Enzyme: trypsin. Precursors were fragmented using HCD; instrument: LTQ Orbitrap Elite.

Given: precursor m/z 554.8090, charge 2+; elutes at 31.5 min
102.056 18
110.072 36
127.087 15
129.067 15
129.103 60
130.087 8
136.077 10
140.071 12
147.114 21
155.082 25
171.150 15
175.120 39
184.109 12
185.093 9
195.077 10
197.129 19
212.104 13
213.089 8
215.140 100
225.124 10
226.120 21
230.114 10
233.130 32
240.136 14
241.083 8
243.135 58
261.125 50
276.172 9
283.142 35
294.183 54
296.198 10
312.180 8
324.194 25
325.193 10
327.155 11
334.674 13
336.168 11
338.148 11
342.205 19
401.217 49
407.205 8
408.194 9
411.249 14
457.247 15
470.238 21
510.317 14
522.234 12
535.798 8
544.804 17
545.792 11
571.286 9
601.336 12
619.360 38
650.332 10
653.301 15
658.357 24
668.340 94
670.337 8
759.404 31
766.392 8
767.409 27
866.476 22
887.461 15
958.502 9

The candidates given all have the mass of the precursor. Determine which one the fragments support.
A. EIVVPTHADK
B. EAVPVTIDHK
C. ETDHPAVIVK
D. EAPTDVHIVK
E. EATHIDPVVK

A
The number of matched b and y ions is 9 for A, 1 for B, 1 for C, 1 for D and 1 for E.

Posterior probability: 0.99
Peak identities:
a1: 102.056
imm H: 110.072
y1-H2O: 129.103
y1-NH3: 130.087
y1: 147.114
a2: 215.140
b2-H2O: 225.124
b2: 243.135
internal-VVP: 296.198
b3-H2O: 324.194
y6++: 334.674
internal-PTH: 336.168
b3: 342.205
internal-PTHA: 407.205
y4: 470.238
internal-PTHAD: 522.234
y5: 571.286
y6-H2O: 650.332
y6: 668.340
y7: 767.409
y8: 866.476